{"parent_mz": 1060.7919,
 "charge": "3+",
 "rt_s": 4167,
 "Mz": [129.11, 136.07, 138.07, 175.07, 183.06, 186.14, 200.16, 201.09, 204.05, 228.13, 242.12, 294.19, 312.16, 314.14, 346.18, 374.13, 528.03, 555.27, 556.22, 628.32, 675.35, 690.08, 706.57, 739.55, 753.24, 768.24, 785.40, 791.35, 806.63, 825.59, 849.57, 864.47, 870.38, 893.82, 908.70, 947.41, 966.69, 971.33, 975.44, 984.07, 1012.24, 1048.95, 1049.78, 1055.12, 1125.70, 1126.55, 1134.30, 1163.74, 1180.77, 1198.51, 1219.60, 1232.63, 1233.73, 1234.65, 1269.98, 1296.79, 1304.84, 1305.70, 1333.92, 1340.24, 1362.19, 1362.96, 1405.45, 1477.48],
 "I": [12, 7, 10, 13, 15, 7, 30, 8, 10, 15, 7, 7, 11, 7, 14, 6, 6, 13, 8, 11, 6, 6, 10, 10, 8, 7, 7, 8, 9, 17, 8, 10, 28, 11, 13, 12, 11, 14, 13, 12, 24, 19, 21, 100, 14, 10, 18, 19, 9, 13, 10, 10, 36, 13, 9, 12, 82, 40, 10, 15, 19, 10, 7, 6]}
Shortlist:
1. QVTEDPDEEDEEDGDEGKNGFSLEEVLR | strong, 90%
Modified residues: none | Formula: C130H198N34O59 | Calculated monoisotopic mass: 3179.3538 Da | Precursor error: +0.0 ppm | Intensity explained: 51% | Backbone bonds with an ion: 12 of 27 | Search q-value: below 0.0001 | Protein match: CCAAT/enhancer-binding protein zeta (Cebpz, P53569) | Location: 20-47 | Taxon: Mus musculus | Measured neutral mass: 3179.354 Da | Order not fixed by the main ion series: Q1-V2, T3-E4, P6-D7, E9-D10, E12-D13, G14-D15, E16-K18, G20-L27
Matched peaks:
  1055.12 prec-H2O+++
  1304.84 y(23)++
  200.16 a(2)+
  870.38 y(23)+++
  1012.24 y(18)++
  1049.78 y(9)+
  1163.74 y(10)+
  1362.19 y(24)++
  1134.30 y(20)++
  825.59 y(15)++
  228.13 b(2)+
  175.07 y(1)+
  1198.51 y(21)++
  908.70 y(24)+++
  555.27 b(5)-H2O+
  947.41 y(17)++
  628.32 y(5)-NH3+
  312.16 b(3)-NH3+
  739.55 y(13)++
  785.40 b(7)+
  768.24 b(7)-NH3+
  1477.48 y(26)++

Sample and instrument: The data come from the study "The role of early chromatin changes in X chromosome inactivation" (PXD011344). Source species: Mus musculus. Conditions of this sample: strain: TX1072 female embryonic stem cell line or derived clone; material: embryonic stem cell nuclear extract; extract: anti-FLAG immunoprecipitation, on-bead digest. The proteins had been digested by trypsin. Note that the data were acquired on Orbitrap Fusion with HCD fragmentation. The fragment scans are low resolution (about ±0.5 m/z).